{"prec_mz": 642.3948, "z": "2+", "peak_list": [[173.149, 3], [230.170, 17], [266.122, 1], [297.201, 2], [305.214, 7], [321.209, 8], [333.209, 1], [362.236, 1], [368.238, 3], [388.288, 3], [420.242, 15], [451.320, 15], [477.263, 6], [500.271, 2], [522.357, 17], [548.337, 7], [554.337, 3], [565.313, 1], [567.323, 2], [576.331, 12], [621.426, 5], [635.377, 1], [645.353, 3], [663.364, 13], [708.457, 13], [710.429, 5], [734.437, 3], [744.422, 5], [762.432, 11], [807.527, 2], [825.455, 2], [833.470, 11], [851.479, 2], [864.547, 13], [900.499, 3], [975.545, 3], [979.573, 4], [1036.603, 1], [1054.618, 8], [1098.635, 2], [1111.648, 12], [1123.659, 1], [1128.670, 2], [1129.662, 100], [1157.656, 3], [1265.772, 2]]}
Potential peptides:
- [+304.2071]-DGVSVAK[+304.2071]	medium, 70%
Annotation: [(522.357, "y2"), (420.242, "b1"), (451.320, "y1"), (708.457, "y4"), (864.547, "y6"), (663.364, "b4"), (576.331, "b3"), (762.432, "b5"), (833.470, "b6"), (548.337, "a3"), (305.214, "cleaved tag"), (477.263, "b2"), (744.422, "b5-H2O"), (621.426, "y3"), (734.437, "a5"), (645.353, "b4-H2O"), (807.527, "y5")]

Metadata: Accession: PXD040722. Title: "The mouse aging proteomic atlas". Sample: Mus musculus. Conditions of this sample: strain: C57BL/6J; genotype: wild type; mixed in run: ages 6, 15, 24 and 30 months. Digestion of the proteins employed trypsin. Measured on Orbitrap Fusion Lumos.